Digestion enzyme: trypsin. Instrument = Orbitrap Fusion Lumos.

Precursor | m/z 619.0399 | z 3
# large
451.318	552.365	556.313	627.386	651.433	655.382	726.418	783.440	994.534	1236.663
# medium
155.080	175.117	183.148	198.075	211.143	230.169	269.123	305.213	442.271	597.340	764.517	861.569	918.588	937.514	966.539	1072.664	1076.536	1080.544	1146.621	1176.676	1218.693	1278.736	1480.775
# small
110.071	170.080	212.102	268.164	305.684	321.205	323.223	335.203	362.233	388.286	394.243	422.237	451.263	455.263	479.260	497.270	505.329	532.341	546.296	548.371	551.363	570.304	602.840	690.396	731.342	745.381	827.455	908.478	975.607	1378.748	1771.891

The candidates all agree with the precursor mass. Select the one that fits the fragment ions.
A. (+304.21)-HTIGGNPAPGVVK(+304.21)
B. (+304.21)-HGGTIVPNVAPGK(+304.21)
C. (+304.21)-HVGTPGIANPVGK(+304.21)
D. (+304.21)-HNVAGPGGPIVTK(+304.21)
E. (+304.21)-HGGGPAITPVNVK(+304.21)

Candidate D, (+304.21)-HNVAGPGGPIVTK(+304.21). b and y ions that find a matching peak: 2 for A, 3 for B, 2 for C, 17 for D and 3 for E.

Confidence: 0.99
Interpreted peaks:
110.071,immonium H
155.080,int GP
183.148,int PI-CO
211.143,int PI
212.102,int GPG
268.164,int GPI
269.123,int GPGG
305.213,intact tag
422.237,int PGGPI
442.271,b1
451.318,y1
546.296,b9++
552.365,y2
556.313,b2
602.840,b10++
627.386,a3
651.433,y3
655.382,b3
726.418,b4
764.517,y4
783.440,b5
861.569,y5
918.588,y6
937.514,b7
966.539,a8
975.607,y7
994.534,b8
1072.664,y8